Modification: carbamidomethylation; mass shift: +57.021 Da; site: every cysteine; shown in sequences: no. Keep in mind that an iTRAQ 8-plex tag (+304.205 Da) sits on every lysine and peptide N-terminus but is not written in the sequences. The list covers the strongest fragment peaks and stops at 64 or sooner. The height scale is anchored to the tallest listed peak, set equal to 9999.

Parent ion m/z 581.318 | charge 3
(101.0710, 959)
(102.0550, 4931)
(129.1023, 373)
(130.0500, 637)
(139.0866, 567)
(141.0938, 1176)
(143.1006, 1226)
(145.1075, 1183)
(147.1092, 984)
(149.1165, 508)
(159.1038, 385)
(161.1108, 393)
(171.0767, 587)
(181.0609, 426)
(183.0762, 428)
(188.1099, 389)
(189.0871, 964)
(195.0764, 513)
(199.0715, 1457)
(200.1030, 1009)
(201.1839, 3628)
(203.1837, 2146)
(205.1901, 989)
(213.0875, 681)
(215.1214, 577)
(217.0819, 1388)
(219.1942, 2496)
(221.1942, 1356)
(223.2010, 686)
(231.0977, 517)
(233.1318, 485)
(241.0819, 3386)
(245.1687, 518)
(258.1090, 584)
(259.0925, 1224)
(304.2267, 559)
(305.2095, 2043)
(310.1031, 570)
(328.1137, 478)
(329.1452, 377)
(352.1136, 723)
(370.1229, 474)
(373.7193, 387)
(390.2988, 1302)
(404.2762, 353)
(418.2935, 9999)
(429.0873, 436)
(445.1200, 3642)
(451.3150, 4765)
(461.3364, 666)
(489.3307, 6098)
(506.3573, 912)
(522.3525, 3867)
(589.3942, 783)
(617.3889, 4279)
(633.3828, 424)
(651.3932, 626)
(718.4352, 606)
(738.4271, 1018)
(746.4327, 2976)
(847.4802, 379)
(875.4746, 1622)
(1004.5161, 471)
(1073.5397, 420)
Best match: LAQEEESEAK (prob. 0.99)
Elemental formula: C60[13C]14H124N18[15N]2O27; Monoisotopic mass: 1740.9355 Da; Backbone bonds with an ion: 9 of 9; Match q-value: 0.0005; Neutral mass: 1740.932 Da; Order not shown by the fragments: none
Labelled peaks:
101.07,immonium Q
102.06,immonium E
189.09,ES-CO internal
199.07,ES-H2O internal
200.10,AQ internal
217.08,ES internal
231.10,EE-CO internal
241.08,EE-H2O internal
258.11,QE internal
259.09,EE internal
305.21,tag ion
329.15,AQE internal
390.30,a1
418.29,b1
451.32,y1
461.34,a2
489.33,b2
522.35,y2
589.39,a3
617.39,b3
633.38,y3-H2O
651.39,y3
718.44,a4
738.43,y4
746.43,b4
847.48,a5
875.47,b5
1004.52,b6
1073.54,b7-H2O

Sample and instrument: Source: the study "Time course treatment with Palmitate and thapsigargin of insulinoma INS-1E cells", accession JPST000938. Source organism: Rattus rattus. The sample: material: INS-1E insulinoma cells; strain: INS-1E. The sample was digested using trypsin. The instrument in this experiment was LTQ Orbitrap Velos; ions were fragmented by HCD.